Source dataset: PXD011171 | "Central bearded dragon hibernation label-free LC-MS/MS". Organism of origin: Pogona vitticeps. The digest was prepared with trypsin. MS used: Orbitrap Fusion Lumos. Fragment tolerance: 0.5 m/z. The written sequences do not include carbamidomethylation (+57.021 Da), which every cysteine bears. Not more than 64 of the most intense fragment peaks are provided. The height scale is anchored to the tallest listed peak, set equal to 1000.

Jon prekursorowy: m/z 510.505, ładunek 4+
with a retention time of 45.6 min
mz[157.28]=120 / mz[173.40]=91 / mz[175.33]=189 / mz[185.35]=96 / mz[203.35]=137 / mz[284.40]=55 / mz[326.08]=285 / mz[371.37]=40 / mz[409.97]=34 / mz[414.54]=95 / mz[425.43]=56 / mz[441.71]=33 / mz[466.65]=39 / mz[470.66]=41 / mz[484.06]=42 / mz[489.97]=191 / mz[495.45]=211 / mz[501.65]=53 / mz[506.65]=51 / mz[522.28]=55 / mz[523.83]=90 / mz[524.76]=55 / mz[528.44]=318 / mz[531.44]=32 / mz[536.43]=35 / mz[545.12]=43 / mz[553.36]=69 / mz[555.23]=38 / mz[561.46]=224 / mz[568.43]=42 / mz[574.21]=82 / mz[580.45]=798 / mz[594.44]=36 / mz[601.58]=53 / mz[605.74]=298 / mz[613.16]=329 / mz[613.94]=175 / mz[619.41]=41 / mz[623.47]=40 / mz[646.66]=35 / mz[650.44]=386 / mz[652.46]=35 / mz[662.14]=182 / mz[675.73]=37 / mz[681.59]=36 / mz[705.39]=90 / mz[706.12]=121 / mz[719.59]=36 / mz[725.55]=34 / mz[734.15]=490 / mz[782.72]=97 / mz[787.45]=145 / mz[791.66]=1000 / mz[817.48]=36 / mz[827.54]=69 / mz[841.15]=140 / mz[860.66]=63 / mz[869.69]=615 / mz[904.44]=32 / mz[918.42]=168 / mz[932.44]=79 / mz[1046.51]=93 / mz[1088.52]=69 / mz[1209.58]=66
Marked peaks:
y1-H2O	157.28
y1	175.33
b2	203.35
y5^2	326.08
y3	425.43
y12^3	489.97
y8^2	523.83
y4	553.36
b11^2	561.46
y15^3	580.45
y9^2	605.74
y16^3	613.16
y5	650.44
y10^2	662.14
y11^2	705.39
y12^2	734.15
y13-H2O^2	782.72
y6	787.45
y13^2	791.66
y14^2	841.15
y15^2	869.69
y7	918.42
y8	1046.51
y9	1209.58
Call: TTVGVDGSLYKMHPQYSR - very high, 99%
Mods: none | Chemical formula: C89H139N25O28S | Explained intensity: 71% | Protein match: hexokinase (LOC110086784, A0A6J0UWE8) | Position in protein: 408-425 | Stretches of unproven order: Y16-S17